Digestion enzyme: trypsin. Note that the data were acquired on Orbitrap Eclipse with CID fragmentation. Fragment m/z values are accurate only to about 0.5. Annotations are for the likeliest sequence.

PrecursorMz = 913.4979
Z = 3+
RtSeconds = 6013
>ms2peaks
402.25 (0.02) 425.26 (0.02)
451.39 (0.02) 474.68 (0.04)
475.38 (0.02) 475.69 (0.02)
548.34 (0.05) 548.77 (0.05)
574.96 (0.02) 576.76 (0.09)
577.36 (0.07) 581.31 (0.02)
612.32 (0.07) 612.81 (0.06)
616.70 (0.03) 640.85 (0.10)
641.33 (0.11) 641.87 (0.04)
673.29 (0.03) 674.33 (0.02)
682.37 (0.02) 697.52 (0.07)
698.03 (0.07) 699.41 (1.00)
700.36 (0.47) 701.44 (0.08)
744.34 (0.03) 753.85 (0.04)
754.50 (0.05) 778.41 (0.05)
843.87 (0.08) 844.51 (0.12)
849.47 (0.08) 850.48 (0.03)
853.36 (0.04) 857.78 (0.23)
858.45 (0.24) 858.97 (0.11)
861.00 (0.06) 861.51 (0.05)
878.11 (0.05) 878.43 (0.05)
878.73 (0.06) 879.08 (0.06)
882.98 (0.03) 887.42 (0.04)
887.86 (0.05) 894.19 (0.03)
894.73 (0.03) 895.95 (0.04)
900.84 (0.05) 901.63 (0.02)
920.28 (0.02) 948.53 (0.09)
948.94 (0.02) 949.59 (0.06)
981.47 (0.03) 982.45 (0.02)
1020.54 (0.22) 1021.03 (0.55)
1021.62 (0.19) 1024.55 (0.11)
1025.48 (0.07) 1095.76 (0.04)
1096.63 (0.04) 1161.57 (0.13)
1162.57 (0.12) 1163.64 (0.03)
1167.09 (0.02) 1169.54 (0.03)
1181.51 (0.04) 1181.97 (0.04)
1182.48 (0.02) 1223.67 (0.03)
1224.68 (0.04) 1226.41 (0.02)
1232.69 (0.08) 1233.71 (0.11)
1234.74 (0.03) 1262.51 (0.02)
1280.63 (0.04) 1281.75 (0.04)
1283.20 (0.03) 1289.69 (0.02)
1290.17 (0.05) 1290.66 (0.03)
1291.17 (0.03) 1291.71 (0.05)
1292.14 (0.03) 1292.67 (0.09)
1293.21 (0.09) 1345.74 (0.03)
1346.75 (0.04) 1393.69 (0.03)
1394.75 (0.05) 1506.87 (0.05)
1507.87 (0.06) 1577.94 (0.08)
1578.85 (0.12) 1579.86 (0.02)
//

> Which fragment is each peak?
  402.25 y3 +NLR
  699.41 y6 +PAE
  1024.55 y9 +LPD
  1161.57 y10 +H
  1232.69 y11 +A
  1345.74 y12 +I
  895.95 y17^2
  1167.09 y23^2
  778.41 b5
  849.47 b6 +A
  948.53 b7 +V
  576.76 b9^2 +FG
  1223.67 b10 +A
  1280.63 b11 +G
  640.85 b11^2
  1393.69 b12 +L
  1506.87 b13 +I
  1577.94 b14 +A
  858.45 b15^2 +H
  1021.03 b18^2 +LPD
  682.37 y6-NH3
  700.36 y6 M+1
  850.48 b6 M+1
  1025.48 y9 M+1
  1162.57 y10 M+1
  1281.75 b11 M+1
  1507.87 b13 M+1

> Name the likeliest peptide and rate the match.
1. [+304.2071]-TGSLDAVFGAGLIAHLPDPAENLR, very strong, 99%

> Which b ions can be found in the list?
b5, b6, b7, b9, b10, b11, b12, b13, b14, b15 and b18.